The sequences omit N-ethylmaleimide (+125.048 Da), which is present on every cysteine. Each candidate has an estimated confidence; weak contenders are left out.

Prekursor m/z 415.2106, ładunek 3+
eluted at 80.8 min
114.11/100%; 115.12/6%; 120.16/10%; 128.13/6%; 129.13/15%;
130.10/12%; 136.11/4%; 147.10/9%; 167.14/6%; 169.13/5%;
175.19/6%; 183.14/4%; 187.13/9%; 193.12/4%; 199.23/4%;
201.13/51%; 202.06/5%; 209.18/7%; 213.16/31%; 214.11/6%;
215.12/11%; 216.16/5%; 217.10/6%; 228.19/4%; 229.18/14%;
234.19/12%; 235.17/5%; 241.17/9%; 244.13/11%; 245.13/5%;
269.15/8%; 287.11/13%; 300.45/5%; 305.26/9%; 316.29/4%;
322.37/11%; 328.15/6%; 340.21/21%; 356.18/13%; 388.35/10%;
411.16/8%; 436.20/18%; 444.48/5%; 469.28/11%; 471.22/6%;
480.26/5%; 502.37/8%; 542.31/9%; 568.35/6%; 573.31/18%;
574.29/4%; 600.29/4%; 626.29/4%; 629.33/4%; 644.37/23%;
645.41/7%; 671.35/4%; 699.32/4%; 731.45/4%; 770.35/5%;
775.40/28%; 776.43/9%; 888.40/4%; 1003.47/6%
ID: (ac)-VVDLMAHMASK, probability 85% or something unlisted, probability 15%
Modified residues: acetylation on the N-terminus; Molecular formula: C53H90N14O16S2; Mass error: -0.1 ppm; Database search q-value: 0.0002; Protein: Glyceraldehyde-3-phosphate dehydrogenase (GAPDH, P04406); Residues: 324-334; Measured neutral mass: 1242.610 Da
Annotation:
114.11  a1
213.16  a2
775.40  y7
644.37  y6
436.20  y4
573.31  y5
129.13  y1-H2O
287.11  y5(2+) or y3-H2O
356.18  b3
234.19  y2
469.28  b4
388.35  y7(2+)
147.10  y1
241.17  b2
305.26  y3
776.43  y7 isotope
502.37  y9(2+)
645.41  y6 isotope
217.10  y2-NH3
1003.47  y9
888.40  y8
671.35  b6
626.29  y6-H2O
600.29  b5
574.29  y5 isotope

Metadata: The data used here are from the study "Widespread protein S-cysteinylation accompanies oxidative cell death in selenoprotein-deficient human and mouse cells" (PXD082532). The study's record names Homo sapiens and Mus musculus. In situ TCA precipitation, lysis with NEM thiol blocking, acetone re-precipitation, in-gel trypsin digestion; C18 nanoLC 130-min gradient, Orbitrap Fusion Lumos with FAIMS (-40/-55/-70 V), DDA with HCD and ion-trap MS2. Sample conditions: extract: in-gel tryptic digest. The sample was digested using trypsin. The peptide ions were fragmented by HCD; the mass spectrometer was Orbitrap Fusion Lumos. Fragments were measured at unit resolution, so match them within 0.5 m/z.